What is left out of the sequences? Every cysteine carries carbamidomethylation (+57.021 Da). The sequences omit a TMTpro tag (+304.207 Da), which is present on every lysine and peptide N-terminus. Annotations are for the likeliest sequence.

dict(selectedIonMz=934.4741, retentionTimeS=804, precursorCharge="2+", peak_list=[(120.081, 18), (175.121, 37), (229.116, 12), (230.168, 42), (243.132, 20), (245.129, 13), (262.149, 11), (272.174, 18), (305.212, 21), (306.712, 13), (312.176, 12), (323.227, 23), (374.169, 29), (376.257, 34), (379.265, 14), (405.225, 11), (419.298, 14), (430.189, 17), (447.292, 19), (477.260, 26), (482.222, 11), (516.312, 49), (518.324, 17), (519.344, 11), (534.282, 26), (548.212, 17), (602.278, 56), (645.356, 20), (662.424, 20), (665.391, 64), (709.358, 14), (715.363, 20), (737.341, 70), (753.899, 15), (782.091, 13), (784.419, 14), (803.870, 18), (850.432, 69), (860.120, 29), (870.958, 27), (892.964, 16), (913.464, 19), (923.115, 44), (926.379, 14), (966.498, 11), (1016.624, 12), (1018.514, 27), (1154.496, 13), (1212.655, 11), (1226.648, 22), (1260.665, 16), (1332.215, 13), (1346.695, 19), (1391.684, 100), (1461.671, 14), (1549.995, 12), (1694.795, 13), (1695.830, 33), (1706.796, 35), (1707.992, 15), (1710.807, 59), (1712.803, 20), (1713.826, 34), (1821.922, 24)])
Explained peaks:
- y1, 175.121
- y4, 516.312
- y5, 645.356
- y8, 1018.514
- y10, 1260.665
- y11, 1391.684
- b2, 477.260
- b4, 737.341
- b5, 850.432
- int. PFE, 374.169
- int. PFEEV, 602.278
- int. PFEEVL, 715.363
- immonium F, 120.081
- intact tag, 305.212
What it could be:
1. GDMEIPFEEVLER (confident)
PTMs: only the fixed ones
Formula: C76[13C]7H131N17[15N]2O27S
Calculated monoisotopic mass: 1866.9358 Da
Error: -1.2 ppm
Bond coverage: 7 of 12
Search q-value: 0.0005
Measured neutral mass: 1866.934 Da
Stretches of unproven order: G1-D2, P6-E8, V10-E12

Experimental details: The sample originates from Homo sapiens. Sample conditions: run type: fraction series; material: spinal cord tissue; extract: high-pH reversed-phase peptide fraction; fraction: 49. Digest: trypsin. The peptide ions were fragmented by HCD; the mass spectrometer was Orbitrap Astral.